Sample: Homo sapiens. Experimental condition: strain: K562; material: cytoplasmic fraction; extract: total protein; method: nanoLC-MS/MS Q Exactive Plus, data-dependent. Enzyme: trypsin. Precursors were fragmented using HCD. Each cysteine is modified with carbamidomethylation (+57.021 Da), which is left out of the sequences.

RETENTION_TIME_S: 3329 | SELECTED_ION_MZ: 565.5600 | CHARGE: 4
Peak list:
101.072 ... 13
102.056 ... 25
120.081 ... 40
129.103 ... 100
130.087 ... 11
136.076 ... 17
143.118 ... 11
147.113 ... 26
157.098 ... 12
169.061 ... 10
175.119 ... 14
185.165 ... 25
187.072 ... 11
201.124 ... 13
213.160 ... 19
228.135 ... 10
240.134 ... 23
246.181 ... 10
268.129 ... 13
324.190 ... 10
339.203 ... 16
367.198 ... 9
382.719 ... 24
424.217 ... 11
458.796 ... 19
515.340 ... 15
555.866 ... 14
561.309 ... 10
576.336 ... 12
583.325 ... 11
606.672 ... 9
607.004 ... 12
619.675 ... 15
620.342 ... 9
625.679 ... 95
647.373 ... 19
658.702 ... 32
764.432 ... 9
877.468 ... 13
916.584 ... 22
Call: EGVVGAVEKTKQGVTEAAEKTK
Certainty: probable
Modifications: none | Monoisotopic mass: 2258.2118 Da | Error: -0.4 ppm | Matched intensity: 57% | Species: Homo sapiens | Observed mass: 2258.211 Da | Order not fixed by the main ion series: E1-G2, A6-V14, T15-E16, A18-T21
Interpreted peaks: Imm-Q (101.072); a(1) (102.056); y(1)-H2O (129.103); y(1)-NH3 (130.087); y(1) (147.113); b(2)-H2O (169.061); b(2) (187.072); internal VGA (228.135); b(3)-H2O (268.129); y(6)²⁺ (324.190); b(4)-H2O (367.198); b(5)-H2O (424.217); prec-NH3⁴⁺ (561.309); y(5) (576.336); y(17)³⁺ (606.672); y(17)³⁺+i (607.004); y(18)³⁺ (625.679); y(6) (647.373); y(19)³⁺ (658.702); y(8) (877.468)